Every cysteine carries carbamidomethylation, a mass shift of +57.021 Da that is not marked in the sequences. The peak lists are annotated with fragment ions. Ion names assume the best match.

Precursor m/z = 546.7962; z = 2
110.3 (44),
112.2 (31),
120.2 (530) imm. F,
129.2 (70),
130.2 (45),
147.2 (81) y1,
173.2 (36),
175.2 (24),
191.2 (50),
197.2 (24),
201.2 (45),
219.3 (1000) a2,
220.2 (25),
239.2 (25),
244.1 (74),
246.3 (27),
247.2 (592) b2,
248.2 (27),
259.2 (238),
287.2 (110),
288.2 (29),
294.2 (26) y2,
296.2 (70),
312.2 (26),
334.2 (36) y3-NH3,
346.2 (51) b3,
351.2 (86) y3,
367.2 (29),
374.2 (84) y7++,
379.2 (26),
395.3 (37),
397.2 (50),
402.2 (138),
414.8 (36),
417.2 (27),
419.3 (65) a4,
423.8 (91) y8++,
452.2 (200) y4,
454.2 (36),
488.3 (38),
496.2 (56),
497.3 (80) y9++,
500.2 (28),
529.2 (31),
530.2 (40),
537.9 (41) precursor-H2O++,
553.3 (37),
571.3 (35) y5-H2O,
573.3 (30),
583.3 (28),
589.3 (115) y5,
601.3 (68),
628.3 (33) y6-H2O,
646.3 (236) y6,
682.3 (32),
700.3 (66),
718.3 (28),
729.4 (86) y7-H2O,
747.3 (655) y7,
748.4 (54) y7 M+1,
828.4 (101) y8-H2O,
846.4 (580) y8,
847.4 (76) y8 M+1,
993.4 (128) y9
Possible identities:
1. VFVTGHTGFK (secure, 99%)
Modified residues: none | Elemental formula: C52H77N13O13 | Monoisotopic mass: 1091.5764 Da | Precursor mass error: +1.3 ppm | Intensity explained: 73% | Backbone bonds with an ion: 9 of 9 | Order not fixed by the main ion series: none

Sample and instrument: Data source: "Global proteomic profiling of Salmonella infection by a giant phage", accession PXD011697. Sample from Salmonella phage SPN3US. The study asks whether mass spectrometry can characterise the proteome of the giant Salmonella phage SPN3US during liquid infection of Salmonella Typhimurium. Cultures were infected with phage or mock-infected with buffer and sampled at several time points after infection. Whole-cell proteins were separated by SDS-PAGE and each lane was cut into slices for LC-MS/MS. Sample details: material: cells; medium: M9CA medium with glucose. The protein sample was treated with trypsin for digestion. Instrument: Orbitrap Fusion Lumos. Expect fragment mass errors of up to 0.5 m/z.